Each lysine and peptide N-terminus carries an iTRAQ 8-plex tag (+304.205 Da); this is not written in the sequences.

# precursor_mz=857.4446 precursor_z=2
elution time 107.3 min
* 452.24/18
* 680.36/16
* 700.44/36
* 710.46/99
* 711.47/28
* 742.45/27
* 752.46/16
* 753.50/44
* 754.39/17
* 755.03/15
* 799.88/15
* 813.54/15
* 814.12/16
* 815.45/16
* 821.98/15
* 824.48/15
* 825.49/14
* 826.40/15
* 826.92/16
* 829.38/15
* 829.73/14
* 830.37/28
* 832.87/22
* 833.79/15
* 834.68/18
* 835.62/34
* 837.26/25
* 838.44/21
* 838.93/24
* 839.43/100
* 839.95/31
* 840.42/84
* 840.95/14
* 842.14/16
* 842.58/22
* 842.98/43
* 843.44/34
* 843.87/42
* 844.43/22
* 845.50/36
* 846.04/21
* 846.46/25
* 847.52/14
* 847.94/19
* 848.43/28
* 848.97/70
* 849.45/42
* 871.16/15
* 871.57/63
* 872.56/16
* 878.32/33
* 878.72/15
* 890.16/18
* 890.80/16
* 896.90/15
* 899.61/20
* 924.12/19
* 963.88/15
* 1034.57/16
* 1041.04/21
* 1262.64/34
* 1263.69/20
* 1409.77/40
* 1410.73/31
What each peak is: y8 at 871.57; y9 +Y at 1034.57; y11 +NN at 1262.64; b1 +F at 452.24; b3 +NN at 680.36; b4 +Y at 843.44; b4-NH3 at 826.40; a4 at 815.45; prec-H2O 2+ at 848.43; y8 isotope at 872.56; y11 isotope at 1263.69
Possible identities:
1) FNNYPMVLGAQR (85%)
Molecular formula: C70[13C]7H120N21[15N]O20S
Calculated mass: 1712.8975 Da
Precursor error: -13.3 ppm
Bonds covered: 3 of 11
From protein: E3 ubiquitin-protein ligase TRIM21 (Trim21, D4ACF2)
Position in protein: 338-349
Residues whose order the peaks leave open: P5-R12

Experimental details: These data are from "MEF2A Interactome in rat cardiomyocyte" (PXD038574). Species sampled: Rattus norvegicus. Sample conditions: strain: Sprague Dawley; material: primary neonatal cardiomyocytes; treatment: anti-Flag immunoprecipitation; medium: DMEM/F12 with 10% fetal bovine serum; mixed conditions: 3 Flag-MEF2A transfected and 3 non-transfected control IPs. Proteolysis was carried out with trypsin. Note that the data were acquired on Orbitrap Fusion with CID fragmentation. Expect fragment mass errors of up to 0.5 m/z.